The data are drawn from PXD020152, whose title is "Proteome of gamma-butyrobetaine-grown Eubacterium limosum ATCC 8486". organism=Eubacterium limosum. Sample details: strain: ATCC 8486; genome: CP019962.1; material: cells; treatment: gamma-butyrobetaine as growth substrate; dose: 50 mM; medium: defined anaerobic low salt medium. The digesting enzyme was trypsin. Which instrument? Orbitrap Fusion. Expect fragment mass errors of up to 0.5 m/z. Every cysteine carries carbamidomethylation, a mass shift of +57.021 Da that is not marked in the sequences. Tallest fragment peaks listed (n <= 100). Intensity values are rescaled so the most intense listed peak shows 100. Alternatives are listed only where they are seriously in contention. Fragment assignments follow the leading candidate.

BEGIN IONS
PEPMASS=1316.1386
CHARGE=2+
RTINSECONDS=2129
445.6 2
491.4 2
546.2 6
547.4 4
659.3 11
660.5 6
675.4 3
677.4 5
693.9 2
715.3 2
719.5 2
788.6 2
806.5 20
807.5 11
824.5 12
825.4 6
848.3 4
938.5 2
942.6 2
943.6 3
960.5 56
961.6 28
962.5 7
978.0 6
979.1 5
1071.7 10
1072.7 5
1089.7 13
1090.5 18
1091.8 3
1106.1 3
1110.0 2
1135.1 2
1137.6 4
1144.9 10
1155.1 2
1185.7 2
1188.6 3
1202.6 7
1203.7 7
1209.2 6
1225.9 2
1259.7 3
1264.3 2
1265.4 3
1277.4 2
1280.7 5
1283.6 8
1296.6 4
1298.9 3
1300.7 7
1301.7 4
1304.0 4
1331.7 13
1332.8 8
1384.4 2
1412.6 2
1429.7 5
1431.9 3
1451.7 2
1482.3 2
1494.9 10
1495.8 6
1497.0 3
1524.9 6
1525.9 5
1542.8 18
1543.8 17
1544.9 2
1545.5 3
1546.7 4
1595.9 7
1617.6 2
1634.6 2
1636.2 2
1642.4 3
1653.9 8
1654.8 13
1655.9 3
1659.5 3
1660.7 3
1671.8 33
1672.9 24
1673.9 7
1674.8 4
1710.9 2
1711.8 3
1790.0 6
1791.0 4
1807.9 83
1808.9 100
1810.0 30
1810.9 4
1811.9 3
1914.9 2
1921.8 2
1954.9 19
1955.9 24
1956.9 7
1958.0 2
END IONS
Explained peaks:
* 547.4 = y5
* 719.5 = y7 +TA
* 806.5 = y8 +S
* 960.5 = y10 +PG
* 1089.7 = y11 +E
* 1202.6 = y12 +I
* 1331.7 = y13 +E
* 1494.9 = y14 +Y
* 1595.9 = y15 +T
* 1710.9 = y16 +D
* 1807.9 = y17 +P
* 1954.9 = y18 +F
* 978.0 = y18^2
* 1144.9 = y21^2 +GYL
* 1209.2 = y22^2 +E
* 677.4 = b6
* 824.5 = b7 +F
* 1137.6 = b10 +PDT
* 1300.7 = b11 +Y
* 1429.7 = b12 +E
* 1542.8 = b13 +I
* 1671.8 = b14 +E
* 942.6 = y10-H2O
* 943.6 = y10-NH3
* 1185.7 = y12-NH3
* 1790.0 = y17-H2O
* 659.3 = b6-H2O
* 1524.9 = b13-H2O
* 1653.9 = b14-H2O
* 1654.8 = b14-NH3
* 807.5 = y8+i
* 825.4 = b7+i
* 961.6 = y10+i
* 1203.7 = y12+i
* 1301.7 = b11+i
* 1332.8 = y13+i
* 1495.8 = y14+i
* 1525.9 = b13-H2O+i
* 1543.8 = b13+i
* 1655.9 = b14-NH3+i
* 1672.9 = b14+i
* 1808.9 = y17+i
* 1955.9 = y18+i
Candidate peptides:
1. TLEGYLFPDTYEIEPGSTASDVVK [99%]
Modifications: none | Matched intensity: 73% | From protein: Endolytic murein transglycosylase (mltG, A0AAC9W284) | Protein positions: 317-340 | Observed mass: 2630.263 Da | Residues whose order the peaks leave open: T1-L2, G4-L6, P15-G16, T18-A19, S20-K24